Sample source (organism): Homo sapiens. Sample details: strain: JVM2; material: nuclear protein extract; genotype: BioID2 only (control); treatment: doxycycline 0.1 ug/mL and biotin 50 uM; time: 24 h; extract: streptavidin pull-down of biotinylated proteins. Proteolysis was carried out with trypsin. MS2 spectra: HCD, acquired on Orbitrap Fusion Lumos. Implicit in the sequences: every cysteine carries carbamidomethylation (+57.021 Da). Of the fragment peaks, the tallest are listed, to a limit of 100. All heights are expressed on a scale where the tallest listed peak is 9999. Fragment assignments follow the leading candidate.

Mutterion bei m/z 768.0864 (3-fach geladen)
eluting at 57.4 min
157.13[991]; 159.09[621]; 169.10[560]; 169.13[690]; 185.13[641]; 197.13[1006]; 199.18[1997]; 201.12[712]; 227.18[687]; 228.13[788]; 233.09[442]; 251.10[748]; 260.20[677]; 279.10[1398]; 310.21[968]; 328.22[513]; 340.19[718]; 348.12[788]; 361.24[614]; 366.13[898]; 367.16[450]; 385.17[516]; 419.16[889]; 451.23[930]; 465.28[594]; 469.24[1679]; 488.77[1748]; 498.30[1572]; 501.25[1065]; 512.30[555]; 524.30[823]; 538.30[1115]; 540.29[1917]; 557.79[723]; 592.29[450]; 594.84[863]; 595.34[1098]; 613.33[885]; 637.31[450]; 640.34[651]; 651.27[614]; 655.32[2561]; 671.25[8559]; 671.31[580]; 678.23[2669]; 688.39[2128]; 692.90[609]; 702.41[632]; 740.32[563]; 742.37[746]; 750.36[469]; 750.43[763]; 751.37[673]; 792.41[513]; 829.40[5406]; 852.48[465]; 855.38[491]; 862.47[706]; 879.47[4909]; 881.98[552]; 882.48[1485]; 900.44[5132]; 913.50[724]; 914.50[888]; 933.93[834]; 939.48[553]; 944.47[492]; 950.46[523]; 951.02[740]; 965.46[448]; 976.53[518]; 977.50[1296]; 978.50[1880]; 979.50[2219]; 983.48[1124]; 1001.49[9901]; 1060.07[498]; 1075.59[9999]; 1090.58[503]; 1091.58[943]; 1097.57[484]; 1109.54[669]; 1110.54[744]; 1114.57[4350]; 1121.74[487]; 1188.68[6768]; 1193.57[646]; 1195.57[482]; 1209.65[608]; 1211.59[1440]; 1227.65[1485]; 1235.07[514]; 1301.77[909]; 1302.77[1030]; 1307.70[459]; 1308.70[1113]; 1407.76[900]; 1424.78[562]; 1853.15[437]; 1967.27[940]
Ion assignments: a2 (157.13) | PV-CO internal (169.13) | b2 (185.13) | PV internal (197.13) | y2 (260.20) | PVL internal (310.21) | PIE internal (340.19) | y3 (361.24) | b9++ (488.77) | y4 (498.30) | y9++ (501.25) | a5 (512.30) | b10++ (538.30) | b5 (540.29) | y10++ (557.79) | b11++ (594.84) | b11++ 13C (595.34) | y5 (613.33) | b13-H2O++ (692.90) | y6 (742.37) | b7 (750.43) | y7 (829.40) | b8 (879.47) | y16++ (881.98) | y8 (900.44) | b9 (976.53) | y9-H2O (983.48) | y9 (1001.49) | b10 (1075.59) | y10 (1114.57) | b11 (1188.68) | y11-H2O (1209.65) | y11 (1227.65) | b12 (1301.77) | b12 13C (1302.77)
Call: ALAFHPIEPVLITASEDHTLK
Match probability: 99%
Modifications: none
Elemental formula: C106H168N26O31
Theoretical neutral mass: 2301.2369 Da
Precursor mass error: +0.2 ppm
Protein: Striatin (STRN, O43815)
Organism: Homo sapiens
Precursor neutral mass: 2301.237 Da
Likely also present: IITHPNFNGNTLDNDIM(+15.99)LIK, charge 3, m/z 767.06; its peaks: b2 (227.18) | b3 (328.22) | b4 (465.28) | y7 (862.47) | y8 (977.50) | y9 (1090.58)